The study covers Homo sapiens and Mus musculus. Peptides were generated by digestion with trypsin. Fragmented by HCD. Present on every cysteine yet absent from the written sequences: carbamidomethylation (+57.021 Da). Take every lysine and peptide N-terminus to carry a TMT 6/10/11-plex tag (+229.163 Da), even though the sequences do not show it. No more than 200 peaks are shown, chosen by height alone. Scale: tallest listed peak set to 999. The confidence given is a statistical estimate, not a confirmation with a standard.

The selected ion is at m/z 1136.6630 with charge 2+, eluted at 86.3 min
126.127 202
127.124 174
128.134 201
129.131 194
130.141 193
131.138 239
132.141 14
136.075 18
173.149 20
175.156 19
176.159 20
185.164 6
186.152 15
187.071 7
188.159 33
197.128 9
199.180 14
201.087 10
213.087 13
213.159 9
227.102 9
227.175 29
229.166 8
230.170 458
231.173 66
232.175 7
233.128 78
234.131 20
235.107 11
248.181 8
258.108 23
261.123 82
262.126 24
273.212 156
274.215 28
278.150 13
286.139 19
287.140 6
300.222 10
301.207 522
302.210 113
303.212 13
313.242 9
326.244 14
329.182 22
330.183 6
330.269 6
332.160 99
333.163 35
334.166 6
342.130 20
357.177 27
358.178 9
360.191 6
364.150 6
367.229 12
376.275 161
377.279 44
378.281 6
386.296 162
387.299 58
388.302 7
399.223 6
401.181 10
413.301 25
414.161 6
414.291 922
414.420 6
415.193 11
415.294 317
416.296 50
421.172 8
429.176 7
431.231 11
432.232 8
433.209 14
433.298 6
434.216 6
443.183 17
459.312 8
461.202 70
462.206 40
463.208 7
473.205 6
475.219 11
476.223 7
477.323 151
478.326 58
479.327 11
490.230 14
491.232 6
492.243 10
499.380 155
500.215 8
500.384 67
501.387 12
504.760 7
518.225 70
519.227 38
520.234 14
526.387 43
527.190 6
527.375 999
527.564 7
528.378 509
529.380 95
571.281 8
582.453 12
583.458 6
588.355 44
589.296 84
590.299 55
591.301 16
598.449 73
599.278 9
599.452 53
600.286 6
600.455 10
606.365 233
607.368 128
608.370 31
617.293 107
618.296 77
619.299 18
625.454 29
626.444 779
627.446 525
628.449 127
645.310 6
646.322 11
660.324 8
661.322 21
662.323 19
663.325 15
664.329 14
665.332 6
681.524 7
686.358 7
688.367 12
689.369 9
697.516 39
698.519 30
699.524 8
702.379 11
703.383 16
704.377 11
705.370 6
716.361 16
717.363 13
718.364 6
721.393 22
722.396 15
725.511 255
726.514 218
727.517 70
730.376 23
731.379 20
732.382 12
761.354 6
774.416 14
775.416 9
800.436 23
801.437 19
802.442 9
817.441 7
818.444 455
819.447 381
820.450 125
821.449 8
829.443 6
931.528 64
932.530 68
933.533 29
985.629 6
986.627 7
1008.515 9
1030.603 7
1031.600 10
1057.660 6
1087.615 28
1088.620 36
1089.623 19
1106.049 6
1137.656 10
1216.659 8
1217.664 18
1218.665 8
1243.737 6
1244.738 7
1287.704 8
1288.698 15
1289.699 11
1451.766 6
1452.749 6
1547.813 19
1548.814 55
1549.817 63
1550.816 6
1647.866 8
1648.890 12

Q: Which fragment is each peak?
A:
* 527.38 = b3+
* 414.29 = b2+
* 626.44 = b4+
* 627.45 = b4+ isotope
* 301.21 = b1+
* 528.38 = b3+ isotope
* 230.17 = whole tag
* 818.44 = y5+
* 819.45 = y5+ isotope
* 415.29 = b2+ isotope
* 725.51 = b5+
* 131.14 = tag reporter
* 606.37 = y3+
* 726.51 = b5+ isotope
* 126.13 = tag reporter
* 128.13 = tag reporter
* 129.13 = tag reporter
* 130.14 = tag reporter
* 127.12 = tag reporter
* 386.30 = a2+
* 376.28 = y1+
* 273.21 = a1+
* 499.38 = a3+
* 477.32 = y2+
* 607.37 = y3+ isotope
* 628.45 = b4+ 2nd isotope
* 820.45 = y5+ 2nd isotope
* 302.21 = b1+ isotope
* 617.29 = internal PYAEGV
* 332.16 = internal PYA
* 529.38 = b3+ 2nd isotope
* 261.12 = internal PY
* 233.13 = internal PY-CO
* 618.30 = internal PYAEGV isotope
* 598.45 = a4+
* 461.20 = internal PYAE
* 727.52 = b5+ 2nd isotope
* 518.23 = internal PYAEG
* 932.53 = y6+ isotope
* 500.38 = a3+ isotope
* 231.17 = whole tag isotope
* 931.53 = y6+
* 478.33 = y2+ isotope
* 387.30 = a2+ isotope
* 599.45 = a4+ isotope
* 416.30 = b2+ 2nd isotope
* 588.36 = y3-H2O+
* 377.28 = y1+ isotope
* 462.21 = internal PYAE isotope
* 697.52 = a5+
* 519.23 = internal PYAEG isotope
* 1088.62 = y8+ isotope
* 333.16 = internal PYA isotope
* 608.37 = y3+ 2nd isotope
* 698.52 = a5+ isotope
* 933.53 = y6+ 2nd isotope
* 227.18 = internal LI
* 1087.62 = y8+
* 274.22 = a1+ isotope
* 357.18 = internal AEGV
* 262.13 = internal PY isotope
* 800.44 = y5-H2O+
* 258.11 = internal AEG
* 721.39 = y4+
* 342.13 = internal PDE
* 234.13 = internal PY-CO isotope
* 286.14 = internal EGV
* 1089.62 = y8+ 2nd isotope
* 801.44 = y5-H2O+ isotope
* 1547.81 = y12+
* 619.30 = internal PYAEGV 2nd isotope
* 136.08 = imm Y
* 703.38 = y4-H2O+
* 722.40 = y4+ isotope
* 132.14 = tag reporter isotope
* 774.42 = y12++
* 326.24 = internal LIV
* 520.23 = internal PYAEG 2nd isotope
* 199.18 = internal LI-CO
* 213.09 = internal PD
* 303.21 = b1+ 2nd isotope
* 501.39 = a3+ 2nd isotope
* 431.23 = internal VPYA
* 479.33 = y2+ 2nd isotope
* 235.11 = internal YA
* 201.09 = internal AE
* 600.46 = a4+ 2nd isotope
* 802.44 = y5-H2O+ 2nd isotope
* 213.16 = internal IV
* 358.18 = internal AEGV isotope
* 197.13 = internal VP
* 1216.66 = y9+
* 699.52 = a5+ 2nd isotope
* 821.45 = y5+ 3rd isotope
* 459.31 = y2-H2O+
* 421.17 = internal YAEG
* 1287.70 = y10+
* 187.07 = internal EG
* 986.63 = b7+ isotope
* 232.18 = whole tag 2nd isotope
* 1030.60 = y7+
* 463.21 = internal PYAE 2nd isotope
* 388.30 = a2+ 2nd isotope
* 399.22 = internal EGVI
* 334.17 = internal PYA 2nd isotope
* 360.19 = internal VPY
* 287.14 = internal EGV isotope
* 985.63 = b7+
* 378.28 = y1+ 2nd isotope
* 185.16 = internal IV-CO
* 364.15 = internal YAE

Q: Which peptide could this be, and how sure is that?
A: ALIVVPYAEGVIPDETK (confidence 0.99)

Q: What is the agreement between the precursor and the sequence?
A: Theoretical m/z 1136.6639; mass error -0.8 ppm.

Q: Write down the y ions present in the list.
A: y1, y2, y3, y4, y5, y6, y7, y8, y9, y10 and y12.

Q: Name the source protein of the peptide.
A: Serine and arginine-rich splicing factor 11 (Srsf11, E9Q6E5, Mus musculus), residues 132 to 148.